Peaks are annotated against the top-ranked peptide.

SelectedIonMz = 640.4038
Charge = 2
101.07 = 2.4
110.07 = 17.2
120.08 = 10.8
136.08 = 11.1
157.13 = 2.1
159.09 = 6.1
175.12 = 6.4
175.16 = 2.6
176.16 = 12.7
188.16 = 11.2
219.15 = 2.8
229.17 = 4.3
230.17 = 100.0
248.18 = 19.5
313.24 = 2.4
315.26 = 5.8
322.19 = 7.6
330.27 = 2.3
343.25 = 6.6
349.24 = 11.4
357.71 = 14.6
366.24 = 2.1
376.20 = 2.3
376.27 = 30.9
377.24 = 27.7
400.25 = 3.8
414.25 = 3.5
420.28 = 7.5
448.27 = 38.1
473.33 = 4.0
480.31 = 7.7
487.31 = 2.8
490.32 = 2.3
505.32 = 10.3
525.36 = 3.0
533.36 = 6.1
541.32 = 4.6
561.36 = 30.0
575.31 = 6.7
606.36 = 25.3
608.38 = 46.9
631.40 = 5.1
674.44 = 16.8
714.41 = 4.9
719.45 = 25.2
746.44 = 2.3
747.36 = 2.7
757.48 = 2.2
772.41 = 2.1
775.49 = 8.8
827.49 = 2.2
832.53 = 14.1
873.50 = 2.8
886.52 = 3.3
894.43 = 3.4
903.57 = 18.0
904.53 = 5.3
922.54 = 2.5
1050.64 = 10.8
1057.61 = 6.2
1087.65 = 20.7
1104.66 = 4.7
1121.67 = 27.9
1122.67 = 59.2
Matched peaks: 230.17 is tag ion, 448.27 is b2, 376.27 is y1, 561.36 is b3, 377.24 is b1, 606.36 is y3, 719.45 is y4, 903.57 is y6, 674.44 is b4, 832.53 is y5, 349.24 is a1, 120.08 is immonium F, 505.32 is y2, 775.49 is b5, 420.28 is a2, 533.36 is a3, 904.53 is b6, 631.40 is precursor-H2O 2+, 886.52 is b6-H2O, 487.31 is y2-H2O, 757.48 is b5-H2O
Rank 1: [+229.1629]-FAILTEK[+229.1629] (0.99)
Formula: C55[13C]8H104N10[15N]2O15 | Explained intensity: 51% | Bond coverage: 6 of 6 | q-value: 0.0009 | Measured neutral mass: 1278.793 Da

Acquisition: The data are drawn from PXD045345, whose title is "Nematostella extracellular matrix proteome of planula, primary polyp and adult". The sample analysed here came from Nematostella vectensis. The sample: material: decellularized mesoglea (extracellular matrix). The protease used was trypsin. The instrument was Q Exactive.